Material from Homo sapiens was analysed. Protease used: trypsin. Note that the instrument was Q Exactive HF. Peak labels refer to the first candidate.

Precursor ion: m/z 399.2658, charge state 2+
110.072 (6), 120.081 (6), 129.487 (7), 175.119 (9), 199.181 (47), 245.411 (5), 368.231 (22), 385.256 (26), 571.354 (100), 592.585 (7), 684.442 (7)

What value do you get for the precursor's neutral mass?
Taking the proton mass 1.00728 off the m/z and then multiplying by 2 gives 796.517 Da.

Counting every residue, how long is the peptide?
7 residues long.

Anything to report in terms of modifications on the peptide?
No.

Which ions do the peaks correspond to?
y1 175.119
y3 385.256
y5 571.354
y6 684.442
y3-NH3 368.231
a2 199.181

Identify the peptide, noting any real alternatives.
LLSVPLR
Reliability: high

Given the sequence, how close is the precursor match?
A theoretical m/z of 399.2658 puts the error at 0.0 ppm.

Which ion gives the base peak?
The identity of the m/z 571.354 peak is y5: the last 5 residues (SVPLR), charge 1+.